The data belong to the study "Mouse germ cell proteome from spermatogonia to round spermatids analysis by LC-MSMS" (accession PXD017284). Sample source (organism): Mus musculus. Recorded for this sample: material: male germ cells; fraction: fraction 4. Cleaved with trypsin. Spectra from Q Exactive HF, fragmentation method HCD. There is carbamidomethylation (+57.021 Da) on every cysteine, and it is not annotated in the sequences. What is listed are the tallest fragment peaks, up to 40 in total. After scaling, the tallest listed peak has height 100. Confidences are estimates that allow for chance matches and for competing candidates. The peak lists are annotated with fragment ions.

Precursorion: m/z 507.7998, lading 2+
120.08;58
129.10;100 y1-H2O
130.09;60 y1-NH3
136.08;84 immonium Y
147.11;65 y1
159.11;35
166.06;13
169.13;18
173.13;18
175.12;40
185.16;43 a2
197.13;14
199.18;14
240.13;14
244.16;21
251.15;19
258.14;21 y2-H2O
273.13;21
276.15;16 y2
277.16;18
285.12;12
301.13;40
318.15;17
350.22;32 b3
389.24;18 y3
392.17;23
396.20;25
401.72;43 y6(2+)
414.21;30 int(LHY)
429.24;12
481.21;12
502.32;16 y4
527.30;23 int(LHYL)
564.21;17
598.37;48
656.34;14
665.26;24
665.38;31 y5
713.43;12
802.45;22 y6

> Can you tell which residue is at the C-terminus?
Lysine (K).

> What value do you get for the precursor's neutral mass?
1013.585 Da, i.e. (m/z − 1.00728) × 2.

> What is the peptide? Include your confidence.
  VLHYLLEK | near certain

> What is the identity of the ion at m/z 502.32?
For m/z 502.32, the assignment is y4: the last 4 residues (LLEK), charge 1+.

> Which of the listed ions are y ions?
y1, y2, y3, y4, y5 and y6.